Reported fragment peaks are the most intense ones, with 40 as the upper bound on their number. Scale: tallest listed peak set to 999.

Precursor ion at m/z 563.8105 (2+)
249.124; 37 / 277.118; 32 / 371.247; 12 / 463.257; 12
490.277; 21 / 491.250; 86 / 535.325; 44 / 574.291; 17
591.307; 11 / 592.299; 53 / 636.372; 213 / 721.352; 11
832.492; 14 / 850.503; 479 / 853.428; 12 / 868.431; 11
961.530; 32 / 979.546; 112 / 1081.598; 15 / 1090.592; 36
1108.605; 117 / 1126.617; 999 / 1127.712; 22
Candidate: FEK[hydroxyisobutyryl]TFQLK (high)
Elemental formula: C54H83N11O15; Theoretical neutral mass: 1125.6070 Da; Intensity explained: 90%; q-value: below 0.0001; Protein's organism: Mus musculus; Neutral mass: 1125.606 Da
Fragment assignments:
249.124; 37 (a_2+) / 277.118; 32 (b_2+) / 371.247; 12 (unknown) / 463.257; 12 (a_3+)
490.277; 21 (y_7++) / 491.250; 86 (b_3+) / 535.325; 44 (y_4+) / 574.291; 17 (b_4-H2O+)
591.307; 11 (unknown) / 592.299; 53 (b_4+) / 636.372; 213 (y_5+) / 721.352; 11 (b_5-H2O+)
832.492; 14 (y_6-H2O+) / 850.503; 479 (y_6+) / 853.428; 12 (unknown) / 868.431; 11 (unknown)
961.530; 32 (y_7-H2O+) / 979.546; 112 (y_7+) / 1081.598; 15 (unknown) / 1090.592; 36 (unknown)
1108.605; 117 (unknown) / 1126.617; 999 (parent+) / 1127.712; 22 (unknown)

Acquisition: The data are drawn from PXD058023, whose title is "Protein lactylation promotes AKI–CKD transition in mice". The sample was taken from Mus musculus. Protein cleavage by trypsin. The data come from timsTOF Pro. Fragments with a clear isotope pattern were recalculated as singly charged ions.